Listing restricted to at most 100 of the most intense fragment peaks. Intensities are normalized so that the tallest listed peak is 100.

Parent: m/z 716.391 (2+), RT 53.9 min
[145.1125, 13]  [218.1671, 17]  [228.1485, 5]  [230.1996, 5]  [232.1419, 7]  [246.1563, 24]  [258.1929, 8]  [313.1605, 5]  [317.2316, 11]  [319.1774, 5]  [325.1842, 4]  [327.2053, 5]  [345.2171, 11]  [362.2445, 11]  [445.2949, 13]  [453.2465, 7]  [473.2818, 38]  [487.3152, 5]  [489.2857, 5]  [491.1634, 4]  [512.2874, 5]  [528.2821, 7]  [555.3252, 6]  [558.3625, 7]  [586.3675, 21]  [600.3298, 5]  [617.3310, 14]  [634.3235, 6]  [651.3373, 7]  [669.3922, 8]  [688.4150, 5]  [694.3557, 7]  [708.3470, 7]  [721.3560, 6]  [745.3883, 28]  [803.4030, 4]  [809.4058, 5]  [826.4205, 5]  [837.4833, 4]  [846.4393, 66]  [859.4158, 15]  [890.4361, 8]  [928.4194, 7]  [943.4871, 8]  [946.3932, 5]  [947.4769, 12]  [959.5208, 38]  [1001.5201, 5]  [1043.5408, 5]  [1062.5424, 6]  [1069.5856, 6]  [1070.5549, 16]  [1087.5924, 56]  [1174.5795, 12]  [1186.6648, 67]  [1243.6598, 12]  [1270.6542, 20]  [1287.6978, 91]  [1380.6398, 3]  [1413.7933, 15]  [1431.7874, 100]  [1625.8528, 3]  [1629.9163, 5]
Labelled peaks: 232.14 (y2) | 319.18 (y3) | 489.29 (y5) | 617.33 (y6) | 745.39 (y7) | 846.44 (y8) | 959.52 (y9) | 1087.59 (y10) | 1186.66 (y11) | 246.16 (b1) | 473.28 (b3) | 586.37 (b4) | 1069.59 (y10-H2O) | 1070.55 (y10-NH3) | 669.39 (b5-H2O) | 317.23 (a2) | 445.29 (a3)
Proposed peptide: (itraq4)-TVQITQQGISGR - 0.99
Theoretical neutral mass: 1430.7963 Da
Share of listed intensity explained: 45%
Bonds covered: 9 of 11
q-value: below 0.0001
Residues whose order the peaks leave open: G8-I9, G11-R12

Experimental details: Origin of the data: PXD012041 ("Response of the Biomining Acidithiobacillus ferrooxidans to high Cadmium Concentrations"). The material is from Acidithiobacillus ferrooxidans ATCC 53993. The proteins were cleaved with trypsin. The mass spectrometer was TripleTOF 5600.